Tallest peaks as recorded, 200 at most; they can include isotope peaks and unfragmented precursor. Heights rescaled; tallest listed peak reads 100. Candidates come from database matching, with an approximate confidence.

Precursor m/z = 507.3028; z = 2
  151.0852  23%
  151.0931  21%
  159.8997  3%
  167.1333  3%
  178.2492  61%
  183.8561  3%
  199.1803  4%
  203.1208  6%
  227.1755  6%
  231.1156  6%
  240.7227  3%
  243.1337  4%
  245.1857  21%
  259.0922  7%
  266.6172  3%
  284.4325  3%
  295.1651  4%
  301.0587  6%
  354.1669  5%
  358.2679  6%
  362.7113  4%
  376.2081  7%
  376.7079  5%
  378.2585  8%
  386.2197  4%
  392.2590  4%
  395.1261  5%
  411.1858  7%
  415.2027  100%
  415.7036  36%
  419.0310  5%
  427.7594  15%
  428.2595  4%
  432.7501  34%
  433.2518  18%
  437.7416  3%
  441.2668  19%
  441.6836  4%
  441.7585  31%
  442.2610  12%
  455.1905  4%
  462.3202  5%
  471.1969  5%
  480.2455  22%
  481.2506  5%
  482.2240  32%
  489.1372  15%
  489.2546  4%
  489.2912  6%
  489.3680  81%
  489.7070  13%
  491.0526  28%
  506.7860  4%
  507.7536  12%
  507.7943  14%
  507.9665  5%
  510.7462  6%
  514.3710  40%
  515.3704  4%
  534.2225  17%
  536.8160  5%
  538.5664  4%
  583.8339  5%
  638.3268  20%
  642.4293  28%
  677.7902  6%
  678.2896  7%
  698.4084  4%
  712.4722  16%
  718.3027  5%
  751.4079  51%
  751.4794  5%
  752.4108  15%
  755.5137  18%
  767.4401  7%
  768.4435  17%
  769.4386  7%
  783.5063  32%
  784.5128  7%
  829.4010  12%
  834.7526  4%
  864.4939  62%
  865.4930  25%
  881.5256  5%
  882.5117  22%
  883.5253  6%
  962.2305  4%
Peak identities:
* 227.1755 = y2-H2O
* 245.1857 = y2
* 259.0922 = b2
* 354.1669 = b3-H2O
* 358.2679 = y3
* 376.2081 = b7-H2O(2+)
* 376.7079 = b7-H2O(2+) isotope
* 378.2585 = y7(2+)
* 411.1858 = b4-H2O
* 432.7501 = b8-H2O(2+)
* 433.2518 = b8-H2O(2+) isotope
* 441.7585 = b8(2+)
* 442.2610 = b8(2+) isotope
* 482.2240 = b5-H2O
* 514.3710 = y4
* 515.3704 = y4 isotope
* 638.3268 = b6-H2O
* 642.4293 = y6
* 751.4079 = b7-H2O
* 752.4108 = b7-H2O isotope
* 755.5137 = y7
* 864.4939 = b8-H2O
* 865.4930 = b8-H2O isotope
* 882.5117 = b8
Assignment: EELGARILI - 0.99
Chemical formula: C45H80N12O14; Explained intensity: 39%; Bond coverage: 6 of 8; Protein: Splicing factor 3A subunit 1 (SF3A1, Q15459); Stretches of unproven order: G4-A5

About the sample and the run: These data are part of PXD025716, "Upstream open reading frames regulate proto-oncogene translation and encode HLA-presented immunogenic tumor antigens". The biological source of the sample is Homo sapiens. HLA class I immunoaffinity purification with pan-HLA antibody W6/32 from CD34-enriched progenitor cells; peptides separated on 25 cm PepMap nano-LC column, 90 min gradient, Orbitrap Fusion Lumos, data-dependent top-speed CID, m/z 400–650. The sample: material: CD34-enriched hematopoietic progenitor cells from mobilized blood; clinical group: benign (no hematological malignancy); extract: HLA class I peptides (W6/32 immunoaffinity); method: nano-LC-MS/MS, Orbitrap Fusion Lumos, CID, positive. Prep note: protease digestion skipped. Fragmentation used: CID.